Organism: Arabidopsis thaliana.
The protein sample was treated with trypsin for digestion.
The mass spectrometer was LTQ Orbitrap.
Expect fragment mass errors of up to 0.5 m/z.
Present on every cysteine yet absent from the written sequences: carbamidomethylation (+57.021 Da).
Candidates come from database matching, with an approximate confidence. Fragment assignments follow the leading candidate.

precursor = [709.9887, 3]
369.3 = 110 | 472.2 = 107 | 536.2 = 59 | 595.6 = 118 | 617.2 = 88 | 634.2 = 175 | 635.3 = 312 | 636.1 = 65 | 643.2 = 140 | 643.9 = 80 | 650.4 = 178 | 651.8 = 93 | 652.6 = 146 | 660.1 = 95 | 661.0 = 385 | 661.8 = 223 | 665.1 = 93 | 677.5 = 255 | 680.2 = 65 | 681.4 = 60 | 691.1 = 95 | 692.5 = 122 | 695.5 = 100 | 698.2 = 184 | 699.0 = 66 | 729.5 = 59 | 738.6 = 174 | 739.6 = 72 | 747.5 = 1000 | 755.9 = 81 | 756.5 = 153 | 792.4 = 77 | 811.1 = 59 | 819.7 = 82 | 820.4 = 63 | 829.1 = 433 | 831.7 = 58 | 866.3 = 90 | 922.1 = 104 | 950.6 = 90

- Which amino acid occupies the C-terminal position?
  Arginine, i.e. R.

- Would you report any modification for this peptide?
  Yes, modified as follows: phosphorylation on S16.

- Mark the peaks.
  y(3) 369.3, b(4) 472.2, y(4) 536.2, b(5)-H2O 617.2, b(5) 635.3, b(5)+i 636.1, y(5) 650.4, b(12)-H2O^2 660.1, prec-H3PO4^3 677.5, b(13)-H2O^2 695.5, y(14)^2 747.5, y(7) 792.4, y(15)^2 829.1, b(16)-H3PO4^2 831.7, y(16)^2 922.1

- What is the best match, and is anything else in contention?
  1) ATLWYPSSQQSSAANS(+79.97)PPR (confident)

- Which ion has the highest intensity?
  The peak at m/z 747.5 belongs to y(14)^2, i.e. the last 14 residues (PSSQQSSAANSPPR), charge 2+.

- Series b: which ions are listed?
  b4 and b5.

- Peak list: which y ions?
  y3, y4, y5, y7, y14, y15 and y16.